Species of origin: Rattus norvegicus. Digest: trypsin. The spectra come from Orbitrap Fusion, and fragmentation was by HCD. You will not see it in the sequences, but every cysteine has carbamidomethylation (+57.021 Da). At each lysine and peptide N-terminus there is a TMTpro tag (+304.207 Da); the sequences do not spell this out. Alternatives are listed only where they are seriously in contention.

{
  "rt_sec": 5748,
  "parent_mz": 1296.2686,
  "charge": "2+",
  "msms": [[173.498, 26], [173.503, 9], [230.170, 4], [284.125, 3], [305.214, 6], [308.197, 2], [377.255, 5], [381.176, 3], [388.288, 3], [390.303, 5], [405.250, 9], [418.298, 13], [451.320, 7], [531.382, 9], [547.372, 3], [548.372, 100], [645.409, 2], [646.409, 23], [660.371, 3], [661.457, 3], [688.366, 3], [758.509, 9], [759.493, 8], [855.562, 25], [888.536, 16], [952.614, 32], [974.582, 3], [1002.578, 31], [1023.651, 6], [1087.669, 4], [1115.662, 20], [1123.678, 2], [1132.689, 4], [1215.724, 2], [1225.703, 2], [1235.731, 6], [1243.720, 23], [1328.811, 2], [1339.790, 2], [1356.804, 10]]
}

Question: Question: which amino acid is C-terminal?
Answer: It is lysine (K).

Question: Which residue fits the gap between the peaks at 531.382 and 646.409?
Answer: Delta = 115.027; match: aspartate (D) (residue mass 115.027).

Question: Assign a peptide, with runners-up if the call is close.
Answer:
1. LLDLENIQIPDAPPPIPK | 99%

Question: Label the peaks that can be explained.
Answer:
  284.125 int PDA
  305.214 intact tag
  308.197 int PPI
  381.176 int PDAP
  390.303 a1
  405.250 int PPPI
  418.298 b1
  451.320 y1
  531.382 b2
  548.372 y2
  646.409 b3
  661.457 y3
  758.509 y4
  759.493 b4
  855.562 y5
  888.536 b5
  952.614 y6
  974.582 a6
  1002.578 b6
  1023.651 y7
  1087.669 a7
  1115.662 b7
  1215.724 a8
  1225.703 b8-H2O
  1235.731 y9
  1243.720 b8
  1328.811 a9
  1339.790 b9-NH3
  1356.804 b9

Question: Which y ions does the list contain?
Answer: y1, y2, y3, y4, y5, y6, y7 and y9.

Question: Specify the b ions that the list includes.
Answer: b1, b2, b3, b4, b5, b6, b7, b8 and b9.

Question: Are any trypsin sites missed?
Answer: No missed cleavages.